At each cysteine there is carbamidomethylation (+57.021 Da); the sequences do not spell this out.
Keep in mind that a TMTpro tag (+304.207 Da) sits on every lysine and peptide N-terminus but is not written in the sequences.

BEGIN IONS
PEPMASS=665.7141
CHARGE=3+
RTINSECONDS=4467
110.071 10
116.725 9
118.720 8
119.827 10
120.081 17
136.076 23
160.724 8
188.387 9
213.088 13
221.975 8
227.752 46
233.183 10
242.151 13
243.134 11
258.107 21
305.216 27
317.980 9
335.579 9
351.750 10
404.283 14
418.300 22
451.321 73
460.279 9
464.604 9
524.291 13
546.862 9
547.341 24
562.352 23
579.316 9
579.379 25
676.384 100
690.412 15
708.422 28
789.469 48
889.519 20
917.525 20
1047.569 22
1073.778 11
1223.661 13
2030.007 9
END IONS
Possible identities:
#1 IEELQEQLEQK (0.99)
Share of listed intensity explained: 57%
Bonds covered: 8 of 10
Taxon: Homo sapiens
Explained peaks: {"b3": 676.384, "y1": 451.321, "b4": 789.469, "y3": 708.422, "cleaved tag": 305.216, "y2": 579.379, "b2": 547.341, "y2-NH3": 562.352, "b1": 418.300, "internal QE": 258.107, "b5": 917.525, "y3-H2O": 690.412, "internal LQ": 242.151, "internal EL": 243.134}

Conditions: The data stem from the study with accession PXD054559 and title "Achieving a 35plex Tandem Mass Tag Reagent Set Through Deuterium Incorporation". The sample under study is from Homo sapiens. Sample details: material: cells. The enzyme used for digestion was trypsin. Fragmentation was done with HCD.